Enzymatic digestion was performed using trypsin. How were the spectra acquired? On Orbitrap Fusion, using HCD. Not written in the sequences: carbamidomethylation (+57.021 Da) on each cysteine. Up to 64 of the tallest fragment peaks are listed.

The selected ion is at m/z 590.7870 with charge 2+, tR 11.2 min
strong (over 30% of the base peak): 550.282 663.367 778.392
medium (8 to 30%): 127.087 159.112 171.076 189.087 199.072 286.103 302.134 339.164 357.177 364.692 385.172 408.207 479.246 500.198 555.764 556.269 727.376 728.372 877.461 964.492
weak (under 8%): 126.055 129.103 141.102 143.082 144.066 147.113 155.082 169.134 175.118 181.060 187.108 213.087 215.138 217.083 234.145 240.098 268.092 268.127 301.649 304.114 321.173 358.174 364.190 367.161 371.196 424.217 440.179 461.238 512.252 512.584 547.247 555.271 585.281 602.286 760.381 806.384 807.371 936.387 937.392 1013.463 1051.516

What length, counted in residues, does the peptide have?
Number of residues: 12.

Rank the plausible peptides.
ESSVDIAASSSK - 99%

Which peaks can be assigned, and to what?
147.113 is y1+; 234.145 is y2+; 321.173 is y3+; 408.207 is y4+; 479.246 is y5+; 550.282 is y6+; 663.367 is y7+; 778.392 is y8+; 877.461 is y9+; 964.492 is y10+; 1051.516 is y11+; 217.083 is b2+; 304.114 is b3+; 129.103 is y1-H2O+; 461.238 is y5-H2O+; 760.381 is y8-H2O+; 199.072 is b2-H2O+; 286.103 is b3-H2O+; 385.172 is b4-H2O+; 500.198 is b5-H2O+; 189.087 is a2+; 143.082 is internal AA; 159.112 is internal SV-CO; 187.108 is internal SV; 302.134 is internal SVD

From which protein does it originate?
Glucose-6-phosphate exchanger SLC37A2 (Slc37a2, A0A8I6AHQ7), residues 303 to 314.

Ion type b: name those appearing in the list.
b2 and b3.

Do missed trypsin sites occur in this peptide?
No missed cleavages.

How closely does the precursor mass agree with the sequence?
Taking 590.7882 as the calculated m/z, the error equals -2.1 ppm.